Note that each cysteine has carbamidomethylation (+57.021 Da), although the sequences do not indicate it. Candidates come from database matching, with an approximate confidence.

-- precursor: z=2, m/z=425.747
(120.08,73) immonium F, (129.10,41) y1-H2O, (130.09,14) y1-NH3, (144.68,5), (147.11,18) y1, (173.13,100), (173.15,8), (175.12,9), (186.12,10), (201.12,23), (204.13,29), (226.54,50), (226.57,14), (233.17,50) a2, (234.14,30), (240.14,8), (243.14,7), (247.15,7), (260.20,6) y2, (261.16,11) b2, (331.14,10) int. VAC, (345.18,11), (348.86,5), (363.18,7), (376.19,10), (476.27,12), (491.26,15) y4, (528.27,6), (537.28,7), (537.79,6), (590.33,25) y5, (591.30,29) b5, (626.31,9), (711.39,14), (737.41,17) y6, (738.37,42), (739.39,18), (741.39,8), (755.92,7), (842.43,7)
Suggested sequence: LFVACIK
Confidence: 98%
Molecular formula: C40H67N9O9S | Calculated mass: 849.4782 Da | Backbone bonds with an ion: 5 of 6 | Order not fixed by the main ion series: A4-C5

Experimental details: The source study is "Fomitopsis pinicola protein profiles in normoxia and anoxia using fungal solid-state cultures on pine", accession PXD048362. The sample is from Fomitopsis pinicola. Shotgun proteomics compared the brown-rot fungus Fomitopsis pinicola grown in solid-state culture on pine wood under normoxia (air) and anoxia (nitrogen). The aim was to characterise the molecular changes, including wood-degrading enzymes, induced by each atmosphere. Protease for the digest: trypsin. Spectra were acquired on Orbitrap Exploris 480.